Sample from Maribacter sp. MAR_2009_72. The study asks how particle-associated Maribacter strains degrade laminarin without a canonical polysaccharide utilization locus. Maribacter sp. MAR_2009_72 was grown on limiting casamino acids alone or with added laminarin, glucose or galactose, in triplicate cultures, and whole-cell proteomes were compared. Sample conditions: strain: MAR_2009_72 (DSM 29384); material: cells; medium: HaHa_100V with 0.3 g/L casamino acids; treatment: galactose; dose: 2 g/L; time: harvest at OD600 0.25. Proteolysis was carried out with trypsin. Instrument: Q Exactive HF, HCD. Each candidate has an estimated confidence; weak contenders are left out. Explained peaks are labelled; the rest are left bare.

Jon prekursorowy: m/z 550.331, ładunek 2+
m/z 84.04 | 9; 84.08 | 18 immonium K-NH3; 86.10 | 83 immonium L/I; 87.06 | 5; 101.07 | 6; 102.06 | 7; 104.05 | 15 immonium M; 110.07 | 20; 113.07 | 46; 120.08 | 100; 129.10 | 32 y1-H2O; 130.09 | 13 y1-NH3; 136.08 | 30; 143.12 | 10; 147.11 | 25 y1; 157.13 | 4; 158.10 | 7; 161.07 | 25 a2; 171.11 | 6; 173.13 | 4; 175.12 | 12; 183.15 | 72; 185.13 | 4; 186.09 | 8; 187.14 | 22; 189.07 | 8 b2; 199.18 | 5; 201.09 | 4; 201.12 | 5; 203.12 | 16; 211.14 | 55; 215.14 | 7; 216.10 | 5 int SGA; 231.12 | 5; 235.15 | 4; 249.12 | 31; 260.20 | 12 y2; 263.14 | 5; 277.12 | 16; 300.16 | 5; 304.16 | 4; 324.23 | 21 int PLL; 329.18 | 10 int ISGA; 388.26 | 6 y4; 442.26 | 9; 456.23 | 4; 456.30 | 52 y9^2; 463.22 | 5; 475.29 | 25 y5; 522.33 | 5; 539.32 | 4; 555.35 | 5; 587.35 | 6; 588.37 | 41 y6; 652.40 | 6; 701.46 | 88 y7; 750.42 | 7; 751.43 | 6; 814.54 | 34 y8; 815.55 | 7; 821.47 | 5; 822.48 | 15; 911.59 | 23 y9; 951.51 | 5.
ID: GMPLLISGAIK
Reliability: 99%
Mods: none
Calculated monoisotopic mass: 1098.6471 Da
Matched intensity: 46%
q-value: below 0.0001